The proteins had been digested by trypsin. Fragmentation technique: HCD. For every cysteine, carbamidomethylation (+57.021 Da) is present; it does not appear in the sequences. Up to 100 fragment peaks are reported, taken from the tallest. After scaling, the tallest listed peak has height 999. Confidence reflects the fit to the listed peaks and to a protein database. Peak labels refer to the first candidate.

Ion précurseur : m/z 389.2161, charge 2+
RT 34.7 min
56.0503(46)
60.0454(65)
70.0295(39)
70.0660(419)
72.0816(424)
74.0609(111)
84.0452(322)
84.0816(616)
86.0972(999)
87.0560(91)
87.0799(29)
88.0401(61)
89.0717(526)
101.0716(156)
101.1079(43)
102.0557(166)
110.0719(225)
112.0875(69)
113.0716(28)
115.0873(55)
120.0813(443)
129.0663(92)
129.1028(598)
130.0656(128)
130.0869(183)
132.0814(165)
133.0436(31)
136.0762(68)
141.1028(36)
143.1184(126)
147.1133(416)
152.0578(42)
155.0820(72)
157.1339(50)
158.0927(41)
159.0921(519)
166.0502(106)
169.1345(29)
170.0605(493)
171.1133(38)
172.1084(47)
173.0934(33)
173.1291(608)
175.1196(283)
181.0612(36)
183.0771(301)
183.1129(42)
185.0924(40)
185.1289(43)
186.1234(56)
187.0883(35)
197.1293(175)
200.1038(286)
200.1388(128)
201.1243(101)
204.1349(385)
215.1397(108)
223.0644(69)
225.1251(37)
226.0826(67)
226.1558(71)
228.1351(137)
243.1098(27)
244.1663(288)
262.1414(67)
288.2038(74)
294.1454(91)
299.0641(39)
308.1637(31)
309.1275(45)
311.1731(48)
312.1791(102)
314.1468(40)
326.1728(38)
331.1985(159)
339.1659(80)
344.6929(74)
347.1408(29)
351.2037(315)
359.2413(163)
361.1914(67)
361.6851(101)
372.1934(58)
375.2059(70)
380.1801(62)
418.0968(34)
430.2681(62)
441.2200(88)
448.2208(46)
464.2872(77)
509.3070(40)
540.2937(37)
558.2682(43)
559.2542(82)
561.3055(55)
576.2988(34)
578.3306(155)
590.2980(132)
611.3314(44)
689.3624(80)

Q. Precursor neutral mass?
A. From (m/z − 1.00728) × 2 we get 776.418 Da.

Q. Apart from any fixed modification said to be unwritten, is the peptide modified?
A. Nope.

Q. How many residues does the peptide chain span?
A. Residues: 7.

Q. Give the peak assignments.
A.
y1 +K: 147.11
y2 +G: 204.13
y3 +F: 351.20
y4 +L: 464.29
y5 +N: 578.33
b2 +AQ: 200.10
b3 +N: 314.15
y1-H2O: 129.10
y1-NH3: 130.09
y2-H2O: 186.12
y5-NH3: 561.31
y6-NH3: 689.36
b2-NH3: 183.08
a2: 172.11
internal NLF: 375.21
imm. Q-NH3: 84.05
imm. K-NH3: 84.08
imm. L/I: 86.10
imm. N: 87.06
imm. Q: 101.07
imm. K: 101.11
imm. F: 120.08

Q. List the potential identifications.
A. AQNLFGK, 98%